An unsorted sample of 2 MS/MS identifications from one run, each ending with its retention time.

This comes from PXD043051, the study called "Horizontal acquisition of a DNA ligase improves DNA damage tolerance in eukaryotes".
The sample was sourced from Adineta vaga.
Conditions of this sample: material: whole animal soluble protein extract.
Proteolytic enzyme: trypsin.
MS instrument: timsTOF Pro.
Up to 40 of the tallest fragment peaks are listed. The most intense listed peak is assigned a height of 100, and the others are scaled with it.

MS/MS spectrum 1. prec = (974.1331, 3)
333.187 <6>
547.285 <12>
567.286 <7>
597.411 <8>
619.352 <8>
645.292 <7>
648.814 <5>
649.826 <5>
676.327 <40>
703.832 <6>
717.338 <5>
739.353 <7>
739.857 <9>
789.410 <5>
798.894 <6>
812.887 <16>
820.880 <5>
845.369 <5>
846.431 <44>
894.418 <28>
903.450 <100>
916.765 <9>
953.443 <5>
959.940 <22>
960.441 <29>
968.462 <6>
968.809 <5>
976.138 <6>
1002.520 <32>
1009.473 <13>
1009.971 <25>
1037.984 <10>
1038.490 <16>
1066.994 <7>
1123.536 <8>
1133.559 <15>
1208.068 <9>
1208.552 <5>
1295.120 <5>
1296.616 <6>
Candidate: MVLN[Deamidated]GELDHLPEGAFYMVGGIEDVSAR [fairly confident]
Peak annotations: 333.187 (y3), 547.285 (y5), 567.286 (y11++), 645.292 (b6), 648.814 (y12++), 676.327 (y6), 703.832 (b13++), 739.353 (b14++), 739.857 (b14++ 13C), 789.410 (y7), 812.887 (b15++), 846.431 (y8), 894.418 (b16++), 903.450 (y9), 959.940 (b17++), 960.441 (b17++ 13C), 968.462 (precursor-NH3+++), 1002.520 (y10), 1009.473 (b18++), 1009.971 (b18++ 13C), 1037.984 (b19++), 1038.490 (b19++ 13C), 1123.536 (b10), 1133.559 (y11), 1296.616 (y12)
tR = 93.9 min

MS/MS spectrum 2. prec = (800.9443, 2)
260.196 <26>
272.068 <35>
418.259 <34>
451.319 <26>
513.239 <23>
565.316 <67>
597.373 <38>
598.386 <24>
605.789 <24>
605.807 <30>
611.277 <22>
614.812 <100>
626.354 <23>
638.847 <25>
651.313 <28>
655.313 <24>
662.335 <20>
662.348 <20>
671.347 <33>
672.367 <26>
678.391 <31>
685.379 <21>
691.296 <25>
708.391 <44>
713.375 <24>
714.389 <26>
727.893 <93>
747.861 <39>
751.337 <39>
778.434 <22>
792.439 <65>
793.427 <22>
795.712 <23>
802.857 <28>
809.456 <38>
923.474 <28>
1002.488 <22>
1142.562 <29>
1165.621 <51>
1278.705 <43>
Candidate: K[Carbamidomethyl]HLEINPDHSIIK [fairly confident]
Peak annotations: 260.196 (y2), 418.259 (b3-H2O), 565.316 (b4), 597.373 (y5), 605.807 (b10-H2O++), 614.812 (b10++), 662.348 (b11-H2O++), 671.347 (b11++), 678.391 (b5), 708.391 (y12++), 727.893 (b12++), 792.439 (b6), 809.456 (y7), 1165.621 (y10), 1278.705 (y11)
tR = 23.4 min